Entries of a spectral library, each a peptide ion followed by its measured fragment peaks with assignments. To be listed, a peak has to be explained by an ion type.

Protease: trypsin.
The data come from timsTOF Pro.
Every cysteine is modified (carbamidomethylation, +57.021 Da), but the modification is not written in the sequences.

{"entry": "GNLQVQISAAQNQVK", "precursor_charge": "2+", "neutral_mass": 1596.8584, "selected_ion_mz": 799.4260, "peaks": {"285.159": [20, "b3"], "374.233": [9, "y3"], "396.194": [8, "b4-NH3"], "413.213": [45, "b4"], "488.274": [8, "y4"], "494.267": [8, "b5-H2O"], "495.250": [84, "b5-NH3"], "512.277": [73, "b5"], "616.331": [41, "y5"], "623.311": [14, "b6-NH3"], "640.331": [14, "b6"], "648.346": [9, "y12-H2O 2+"], "687.367": [23, "y6"], "753.420": [15, "b7"], "758.404": [59, "y7"], "845.438": [100, "y8"], "958.522": [56, "y9"], "1086.586": [71, "y10"], "1185.644": [11, "y11"]}}
Estimated confidence: 0.99